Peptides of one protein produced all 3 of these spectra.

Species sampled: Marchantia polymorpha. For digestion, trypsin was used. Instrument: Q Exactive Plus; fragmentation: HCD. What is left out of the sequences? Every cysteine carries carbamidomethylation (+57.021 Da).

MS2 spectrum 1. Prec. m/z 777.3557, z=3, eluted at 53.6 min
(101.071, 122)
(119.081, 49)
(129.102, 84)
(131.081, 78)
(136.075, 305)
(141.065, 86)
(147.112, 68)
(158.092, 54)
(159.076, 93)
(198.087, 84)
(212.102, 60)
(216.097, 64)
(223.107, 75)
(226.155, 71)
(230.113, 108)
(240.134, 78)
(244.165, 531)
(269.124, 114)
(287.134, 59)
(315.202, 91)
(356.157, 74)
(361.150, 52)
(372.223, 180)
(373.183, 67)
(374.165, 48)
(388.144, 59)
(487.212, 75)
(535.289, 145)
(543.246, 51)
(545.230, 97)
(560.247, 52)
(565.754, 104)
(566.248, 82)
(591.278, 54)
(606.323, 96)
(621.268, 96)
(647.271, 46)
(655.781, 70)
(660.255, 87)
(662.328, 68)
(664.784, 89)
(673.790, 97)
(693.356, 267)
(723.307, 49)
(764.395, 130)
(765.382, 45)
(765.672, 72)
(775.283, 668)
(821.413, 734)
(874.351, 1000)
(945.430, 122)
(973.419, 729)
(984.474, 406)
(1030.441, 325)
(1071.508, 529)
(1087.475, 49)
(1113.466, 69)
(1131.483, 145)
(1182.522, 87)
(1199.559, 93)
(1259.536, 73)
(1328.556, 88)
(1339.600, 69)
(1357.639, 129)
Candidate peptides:
1. RTDGDDDVVGTQSYGASAYGAPK (0.99)
Peak assignments:
(101.071, 122) "imm Q"
(119.081, 49) "?"
(129.102, 84) "y(1)-H2O"
(131.081, 78) "internal GT-CO"
(136.075, 305) "imm Y"
(141.065, 86) "internal GT-H2O"
(147.112, 68) "y(1)"
(158.092, 54) "?"
(159.076, 93) "internal GT"
(198.087, 84) "internal QS-H2O"
(212.102, 60) "internal TQ-H2O"
(216.097, 64) "internal QS"
(223.107, 75) "?"
(226.155, 71) "y(2)-H2O"
(230.113, 108) "internal TQ"
(240.134, 78) "?"
(244.165, 531) "y(2)"
(269.124, 114) "internal GTQ-H2O"
(287.134, 59) "internal GTQ"
(315.202, 91) "y(3)"
(356.157, 74) "b(3)-NH3"
(361.150, 52) "?"
(372.223, 180) "y(4)"
(373.183, 67) "b(3)"
(374.165, 48) "internal GTQS"
(388.144, 59) "b(7) 2+"
(487.212, 75) "b(9) 2+"
(535.289, 145) "y(5)"
(543.246, 51) "?"
(545.230, 97) "b(5)"
(560.247, 52) "?"
(565.754, 104) "?"
(566.248, 82) "b(11) 2+"
(591.278, 54) "y(12)-H2O 2+"
(606.323, 96) "y(6)"
(621.268, 96) "b(12)-H2O 2+"
(647.271, 46) "?"
(655.781, 70) "?"
(660.255, 87) "b(6)"
(662.328, 68) "?"
(664.784, 89) "b(13)-H2O 2+"
(673.790, 97) "b(13) 2+"
(693.356, 267) "y(7)"
(723.307, 49) "?"
(764.395, 130) "y(8)"
(765.382, 45) "?"
(765.672, 72) "?"
(775.283, 668) "b(7)"
(821.413, 734) "y(9)"
(874.351, 1000) "b(8)"
(945.430, 122) "a(9)"
(973.419, 729) "b(9)"
(984.474, 406) "y(10)"
(1030.441, 325) "b(10)"
(1071.508, 529) "y(11)"
(1087.475, 49) "y(22) 2+"
(1113.466, 69) "?"
(1131.483, 145) "b(11)"
(1182.522, 87) "?"
(1199.559, 93) "y(12)"
(1259.536, 73) "b(12)"
(1328.556, 88) "b(13)-H2O"
(1339.600, 69) "?"
(1357.639, 129) "y(14)"

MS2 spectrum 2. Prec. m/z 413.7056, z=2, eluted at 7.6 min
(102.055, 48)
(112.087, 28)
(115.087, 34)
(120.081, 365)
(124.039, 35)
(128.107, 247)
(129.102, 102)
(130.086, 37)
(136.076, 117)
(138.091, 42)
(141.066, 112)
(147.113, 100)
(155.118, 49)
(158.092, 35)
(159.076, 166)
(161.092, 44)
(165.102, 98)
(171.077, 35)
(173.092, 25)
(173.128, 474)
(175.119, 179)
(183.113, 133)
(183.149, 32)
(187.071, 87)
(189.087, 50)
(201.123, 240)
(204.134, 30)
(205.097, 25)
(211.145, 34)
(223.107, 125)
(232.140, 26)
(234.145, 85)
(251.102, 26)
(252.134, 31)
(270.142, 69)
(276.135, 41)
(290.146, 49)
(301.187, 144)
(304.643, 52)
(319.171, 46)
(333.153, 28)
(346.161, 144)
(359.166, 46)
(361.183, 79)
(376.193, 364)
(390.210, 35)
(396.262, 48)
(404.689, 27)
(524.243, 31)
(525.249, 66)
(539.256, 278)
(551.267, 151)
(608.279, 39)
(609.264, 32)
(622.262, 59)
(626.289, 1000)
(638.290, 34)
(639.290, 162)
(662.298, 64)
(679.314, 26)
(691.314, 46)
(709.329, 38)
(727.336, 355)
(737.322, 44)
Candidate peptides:
1. VTSYGSGR (0.99)
Peak assignments:
(102.055, 48) "?"
(112.087, 28) "imm R-NH3"
(115.087, 34) "?"
(120.081, 365) "?"
(124.039, 35) "?"
(128.107, 247) "?"
(129.102, 102) "?"
(130.086, 37) "?"
(136.076, 117) "imm Y"
(138.091, 42) "?"
(141.066, 112) "?"
(147.113, 100) "?"
(155.118, 49) "?"
(158.092, 35) "y(1)-NH3"
(159.076, 166) "?"
(161.092, 44) "internal TS-CO"
(165.102, 98) "?"
(171.077, 35) "internal TS-H2O"
(173.092, 25) "?"
(173.128, 474) "a(2)"
(175.119, 179) "y(1)"
(183.113, 133) "b(2)-H2O"
(183.149, 32) "?"
(187.071, 87) "?"
(189.087, 50) "internal TS"
(201.123, 240) "b(2)"
(204.134, 30) "?"
(205.097, 25) "?"
(211.145, 34) "?"
(223.107, 125) "internal SY-CO"
(232.140, 26) "y(2)"
(234.145, 85) "?"
(251.102, 26) "internal SY"
(252.134, 31) "?"
(270.142, 69) "b(3)-H2O"
(276.135, 41) "?"
(290.146, 49) "?"
(301.187, 144) "?"
(304.643, 52) "y(6)-H2O 2+"
(319.171, 46) "y(3)"
(333.153, 28) "?"
(346.161, 144) "?"
(359.166, 46) "y(4)-NH3"
(361.183, 79) "?"
(376.193, 364) "y(4)"
(390.210, 35) "?"
(396.262, 48) "?"
(404.689, 27) "?"
(524.243, 31) "?"
(525.249, 66) "?"
(539.256, 278) "y(5)"
(551.267, 151) "?"
(608.279, 39) "y(6)-H2O"
(609.264, 32) "y(6)-NH3"
(622.262, 59) "?"
(626.289, 1000) "y(6)"
(638.290, 34) "?"
(639.290, 162) "?"
(662.298, 64) "?"
(679.314, 26) "?"
(691.314, 46) "?"
(709.329, 38) "y(7)-H2O"
(727.336, 355) "y(7)"
(737.322, 44) "?"

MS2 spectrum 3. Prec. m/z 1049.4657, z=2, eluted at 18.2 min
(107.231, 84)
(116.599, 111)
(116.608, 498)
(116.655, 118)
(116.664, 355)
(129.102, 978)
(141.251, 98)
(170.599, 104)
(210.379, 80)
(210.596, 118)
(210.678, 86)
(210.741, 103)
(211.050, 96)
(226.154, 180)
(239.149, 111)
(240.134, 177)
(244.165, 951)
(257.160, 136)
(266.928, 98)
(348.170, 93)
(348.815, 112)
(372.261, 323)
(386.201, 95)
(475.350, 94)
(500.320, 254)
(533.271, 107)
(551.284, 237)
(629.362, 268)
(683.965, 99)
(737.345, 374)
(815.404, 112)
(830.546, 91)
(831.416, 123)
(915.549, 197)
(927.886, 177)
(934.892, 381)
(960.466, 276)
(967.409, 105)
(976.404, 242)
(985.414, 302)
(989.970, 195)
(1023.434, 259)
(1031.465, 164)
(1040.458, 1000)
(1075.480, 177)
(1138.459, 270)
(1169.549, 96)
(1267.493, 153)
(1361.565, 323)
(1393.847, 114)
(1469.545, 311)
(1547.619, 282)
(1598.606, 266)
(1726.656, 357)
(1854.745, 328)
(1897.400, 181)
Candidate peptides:
1. KTSSFGEGNDDESDEQKPK (0.99)
Peak assignments:
(107.231, 84) "?"
(116.599, 111) "?"
(116.608, 498) "?"
(116.655, 118) "?"
(116.664, 355) "?"
(129.102, 978) "y(1)-H2O"
(141.251, 98) "?"
(170.599, 104) "?"
(210.379, 80) "?"
(210.596, 118) "?"
(210.678, 86) "?"
(210.741, 103) "?"
(211.050, 96) "?"
(226.154, 180) "y(2)-H2O"
(239.149, 111) "?"
(240.134, 177) "?"
(244.165, 951) "y(2)"
(257.160, 136) "internal QK"
(266.928, 98) "?"
(348.170, 93) "?"
(348.815, 112) "?"
(372.261, 323) "y(3)"
(386.201, 95) "b(4)-H2O"
(475.350, 94) "?"
(500.320, 254) "y(4)"
(533.271, 107) "b(5)-H2O"
(551.284, 237) "b(5)"
(629.362, 268) "y(5)"
(683.965, 99) "?"
(737.345, 374) "b(7)"
(815.404, 112) "?"
(830.546, 91) "?"
(831.416, 123) "y(7)"
(915.549, 197) "?"
(927.886, 177) "b(17) 2+"
(934.892, 381) "y(17) 2+"
(960.466, 276) "y(8)"
(967.409, 105) "b(18)-H2O 2+"
(976.404, 242) "b(18) 2+"
(985.414, 302) "y(18) 2+"
(989.970, 195) "?"
(1023.434, 259) "b(10)"
(1031.465, 164) "?"
(1040.458, 1000) "precursor-H2O 2+"
(1075.480, 177) "y(9)"
(1138.459, 270) "b(11)"
(1169.549, 96) "?"
(1267.493, 153) "b(12)"
(1361.565, 323) "y(12)"
(1393.847, 114) "?"
(1469.545, 311) "b(14)"
(1547.619, 282) "y(14)"
(1598.606, 266) "b(15)"
(1726.656, 357) "b(16)"
(1854.745, 328) "b(17)"
(1897.400, 181) "?"

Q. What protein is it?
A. Uncharacterized protein (AXG93_1998s1250, A0A176VPV7).

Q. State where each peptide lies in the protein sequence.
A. RTDGDDDVVGTQSYGASAYGAPK (186-208), VTSYGSGR (227-234), KTSSFGEGNDDESDEQKPK (337-355).

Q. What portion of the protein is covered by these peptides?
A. Out of 563 residues, 50; that is 9%.